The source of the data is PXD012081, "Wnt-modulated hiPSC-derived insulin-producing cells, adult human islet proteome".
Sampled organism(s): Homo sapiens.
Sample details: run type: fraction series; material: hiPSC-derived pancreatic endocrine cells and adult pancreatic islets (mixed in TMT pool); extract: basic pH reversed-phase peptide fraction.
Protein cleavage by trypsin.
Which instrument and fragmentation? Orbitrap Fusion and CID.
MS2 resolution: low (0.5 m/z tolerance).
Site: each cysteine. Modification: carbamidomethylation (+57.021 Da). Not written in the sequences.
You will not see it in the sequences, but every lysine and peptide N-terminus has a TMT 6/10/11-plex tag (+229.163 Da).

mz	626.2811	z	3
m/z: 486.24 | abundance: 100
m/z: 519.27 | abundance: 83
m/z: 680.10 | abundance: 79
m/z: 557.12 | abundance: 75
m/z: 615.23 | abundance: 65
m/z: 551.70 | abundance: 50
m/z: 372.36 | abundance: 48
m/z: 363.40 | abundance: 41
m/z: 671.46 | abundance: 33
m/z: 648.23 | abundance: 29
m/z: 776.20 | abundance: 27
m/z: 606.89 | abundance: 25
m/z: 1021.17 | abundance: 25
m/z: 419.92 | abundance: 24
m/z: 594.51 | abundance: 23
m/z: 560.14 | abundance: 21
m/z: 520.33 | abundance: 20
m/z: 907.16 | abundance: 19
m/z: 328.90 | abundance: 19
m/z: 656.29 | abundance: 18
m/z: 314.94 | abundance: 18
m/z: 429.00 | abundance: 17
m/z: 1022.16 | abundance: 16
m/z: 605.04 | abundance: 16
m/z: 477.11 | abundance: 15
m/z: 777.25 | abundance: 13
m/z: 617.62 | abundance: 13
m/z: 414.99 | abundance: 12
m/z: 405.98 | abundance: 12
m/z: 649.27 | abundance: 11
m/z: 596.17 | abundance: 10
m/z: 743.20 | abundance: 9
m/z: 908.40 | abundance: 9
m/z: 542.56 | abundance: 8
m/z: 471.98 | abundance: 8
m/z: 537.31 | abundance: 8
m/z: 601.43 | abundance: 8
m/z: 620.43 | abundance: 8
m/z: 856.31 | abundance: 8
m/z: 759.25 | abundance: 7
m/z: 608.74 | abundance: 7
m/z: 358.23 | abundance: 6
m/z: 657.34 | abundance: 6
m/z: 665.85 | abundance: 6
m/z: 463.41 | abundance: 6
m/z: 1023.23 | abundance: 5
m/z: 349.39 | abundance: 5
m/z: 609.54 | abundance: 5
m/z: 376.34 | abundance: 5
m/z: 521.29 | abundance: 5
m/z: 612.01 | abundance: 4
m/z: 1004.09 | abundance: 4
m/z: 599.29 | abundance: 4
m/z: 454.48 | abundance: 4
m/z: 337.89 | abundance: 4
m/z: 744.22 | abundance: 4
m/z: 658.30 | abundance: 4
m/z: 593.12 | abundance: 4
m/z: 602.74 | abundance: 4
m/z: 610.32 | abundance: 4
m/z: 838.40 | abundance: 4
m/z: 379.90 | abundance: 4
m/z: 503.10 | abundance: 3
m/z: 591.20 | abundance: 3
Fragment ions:
648.23 y5
776.20 y6
907.16 y7
656.29 b3
328.90 b3++
743.20 b4
372.36 b4++
856.31 b5
429.00 b5++
551.70 b7++
615.23 b8++
838.40 b5-H2O
519.27 y4 or b2
680.10 y11++ or b9++
620.43 p-H2O+++
649.27 y5 M+1
657.34 b3 M+1
777.25 y6 M+1
Peptide: CEHSINMQEPSCR
Assignment confidence: high, 99%
Modified residues: only the fixed ones
Molecular formula: C71[13C]4H122N23[15N]O26S3
Error: -0.7 ppm
Share of listed intensity explained: 44%
From protein: Tomoregulin-2 (TMEFF2, Q9UIK5)
Taxon: Homo sapiens
Measured neutral mass: 1875.821 Da
Order not fixed by the main ion series: C1-H3, E9-R13